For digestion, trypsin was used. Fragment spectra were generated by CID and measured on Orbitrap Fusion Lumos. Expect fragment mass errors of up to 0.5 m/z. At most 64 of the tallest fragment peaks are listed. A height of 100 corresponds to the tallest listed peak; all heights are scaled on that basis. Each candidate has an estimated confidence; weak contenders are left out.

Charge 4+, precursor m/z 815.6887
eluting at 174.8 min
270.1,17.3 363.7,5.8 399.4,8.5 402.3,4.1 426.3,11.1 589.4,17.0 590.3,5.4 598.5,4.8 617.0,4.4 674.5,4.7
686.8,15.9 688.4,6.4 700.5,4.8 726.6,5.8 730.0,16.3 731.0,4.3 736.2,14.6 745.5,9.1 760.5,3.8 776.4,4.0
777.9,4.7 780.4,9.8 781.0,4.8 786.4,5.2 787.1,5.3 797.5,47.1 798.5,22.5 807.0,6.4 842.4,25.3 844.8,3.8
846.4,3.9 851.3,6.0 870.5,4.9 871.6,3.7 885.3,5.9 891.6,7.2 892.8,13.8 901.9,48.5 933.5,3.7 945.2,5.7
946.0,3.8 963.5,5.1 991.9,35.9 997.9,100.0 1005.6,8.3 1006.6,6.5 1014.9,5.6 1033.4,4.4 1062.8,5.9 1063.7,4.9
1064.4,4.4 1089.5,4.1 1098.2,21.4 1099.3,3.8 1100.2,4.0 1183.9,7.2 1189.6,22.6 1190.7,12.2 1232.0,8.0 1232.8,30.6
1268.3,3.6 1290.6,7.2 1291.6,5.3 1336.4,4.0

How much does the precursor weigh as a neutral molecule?
(m/z − 1.00728) × 4 = 3258.726 Da.

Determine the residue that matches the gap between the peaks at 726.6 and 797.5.
Peak-to-peak difference 70.9; matches alanine (A), residue mass 71.0.

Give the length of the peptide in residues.
Number of residues: 30.

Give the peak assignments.
901.9  b16^2+
797.5  b6
798.5  b6 13C
270.1  y3
589.4  y5
730.0  y14^2+
736.2  b13^2+
892.8  b16-H2O^2+
426.3  y4
780.4  y15^2+
745.5  y7
399.4  b6^2+
1005.6  b18-H2O^2+
688.4  y6
1062.8  b9
726.6  b5
945.2  y18^2+
590.3  y5 13C
1063.7  b9 13C
598.5  b4
617.0  y12^2+
402.3  b2
1336.4  b25^2+
933.5  y9

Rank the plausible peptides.
1. [TMT6plex]-TAPVQAPPAPVIVTETPEPAMTSGVYRPPG: almost certain